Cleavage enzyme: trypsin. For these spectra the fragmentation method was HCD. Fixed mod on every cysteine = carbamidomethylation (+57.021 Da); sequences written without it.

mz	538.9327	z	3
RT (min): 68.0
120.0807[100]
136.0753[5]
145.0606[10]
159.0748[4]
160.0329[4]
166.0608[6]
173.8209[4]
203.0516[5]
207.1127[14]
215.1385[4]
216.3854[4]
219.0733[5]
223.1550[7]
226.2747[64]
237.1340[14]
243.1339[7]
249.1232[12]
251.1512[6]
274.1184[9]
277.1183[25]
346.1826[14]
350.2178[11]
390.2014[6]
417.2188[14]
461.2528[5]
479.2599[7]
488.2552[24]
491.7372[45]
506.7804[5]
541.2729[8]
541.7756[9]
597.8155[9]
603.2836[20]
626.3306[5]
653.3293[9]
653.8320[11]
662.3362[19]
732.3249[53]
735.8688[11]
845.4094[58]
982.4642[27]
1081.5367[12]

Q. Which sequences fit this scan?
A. GSFEIVHIEDAAGNR, 0.99

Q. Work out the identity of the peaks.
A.
imm(F) 120.0807
b2 145.0606
int EI-CO 215.1385
int HI-CO 223.1550
int VH 237.1340
int EI 243.1339
int FE-CO 249.1232
int HI 251.1512
b3-H2O 274.1184
int FE 277.1183
y3 346.1826
int IVH 350.2178
int FEI 390.2014
y4 417.2188
int EIVH 479.2599
y5 488.2552
y9++ 491.7372
y10++ 541.2729
y10++ isotope 541.7756
y11++ 597.8155
y6 603.2836
y12-H2O++ 653.3293
y12-H2O++ isotope 653.8320
y12++ 662.3362
y7 732.3249
y13++ 735.8688
y8 845.4094
y9 982.4642
y10 1081.5367

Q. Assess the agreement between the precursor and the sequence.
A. The theoretical value, m/z 538.9339, yields a relative error of -2.2 ppm.

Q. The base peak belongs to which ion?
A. For m/z 120.0807, the assignment is imm(F): the immonium ion of phenylalanine.